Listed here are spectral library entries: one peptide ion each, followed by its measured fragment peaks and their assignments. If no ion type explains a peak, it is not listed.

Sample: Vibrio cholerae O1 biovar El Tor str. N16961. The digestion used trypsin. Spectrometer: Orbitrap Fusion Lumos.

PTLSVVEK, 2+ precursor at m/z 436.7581
[102.055,8] = immonium E
[129.103,56] = y_1-H2O
[130.087,41] = y_1-NH3
[147.113,59] = y_1
[159.113,5] = internal SV-CO
[171.113,62] = a_2
[173.129,5] = internal LS-CO
[181.097,24] = b_2-H2O
[187.108,8] = internal SV
[187.145,8] = internal TL-CO
[197.129,4] = internal TL-H2O
[199.108,40] = b_2
[201.124,8] = internal LS
[215.139,9] = internal TL
[229.118,9] = internal VE
[258.145,28] = y_2-H2O
[268.166,4] = internal SVV-H2O
[276.156,35] = y_2
[282.181,14] = internal LSV-H2O
[284.163,9] = internal TLS-H2O
[286.177,9] = internal SVV
[294.181,11] = b_3-H2O
[300.190,8] = internal LSV
[302.172,7] = internal TLS
[312.193,4] = b_3
[375.224,37] = y_3
[381.215,9] = b_4-H2O
[401.240,8] = internal TLSV
[415.217,7] = internal SVVE
[470.299,4] = a_5
[474.292,11] = y_4
[480.283,13] = b_5-H2O
[498.292,8] = b_5
[561.329,47] = y_5
[656.397,3] = y_6-H2O
[674.408,74] = y_6
[757.448,10] = y_7-H2O
[775.459,100] = y_7
Posterior probability: 99%

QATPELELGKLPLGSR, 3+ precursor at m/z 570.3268
[101.071,19] = a_1
[102.055,21] = immonium E
[158.091,13] = y_1-NH3
[175.119,60] = y_1
[262.150,20] = y_2
[265.158,24] = y_5^2
[283.141,17] = b_3-H2O
[301.153,12] = b_3
[470.279,11] = y_13^3
[509.236,13] = b_5-H2O
[529.310,100] = y_5
[564.320,59] = parent-H2O^3
[591.861,16] = y_11^2
[642.400,32] = y_6
[656.384,17] = y_12^2
[704.905,45] = y_13^2
[751.360,18] = b_7-H2O
[755.439,18] = y_14^2
[827.510,33] = y_8
[940.592,12] = y_9
[1069.637,13] = y_10
Posterior probability: 99%

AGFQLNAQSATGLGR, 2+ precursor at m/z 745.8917
[120.081,60] = immonium F
[232.141,27] = y_2
[242.148,18] = internal QL
[276.134,28] = b_3
[404.197,23] = b_4
[661.362,50] = y_7
[789.424,58] = y_8
[860.451,51] = y_9
[974.502,100] = y_10
[1087.582,69] = y_11
Posterior probability: 99%

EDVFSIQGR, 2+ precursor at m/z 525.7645
[101.071,4] = immonium Q
[102.055,5] = a_1
[120.081,47] = immonium F
[173.129,5] = internal SI-CO
[175.119,17] = y_1
[201.124,5] = internal SI
[207.113,4] = internal FS-CO
[217.080,6] = a_2
[227.066,19] = b_2-H2O
[232.141,15] = y_2
[235.108,6] = internal FS
[242.150,3] = internal IQ
[245.077,47] = b_2
[326.134,11] = b_3-H2O
[329.183,3] = internal SIQ
[343.172,5] = y_3-NH3
[344.145,12] = b_3
[354.193,3] = y_6^2
[360.199,30] = y_3
[394.724,2] = y_7-H2O^2
[473.205,4] = b_4-H2O
[473.282,31] = y_4
[542.302,3] = y_5-H2O
[560.241,4] = b_5-H2O
[560.316,100] = y_5
[689.371,4] = y_6-H2O
[690.360,3] = y_6-NH3
[707.384,100] = y_6
[806.454,21] = y_7
[921.488,4] = y_8
Posterior probability: 99%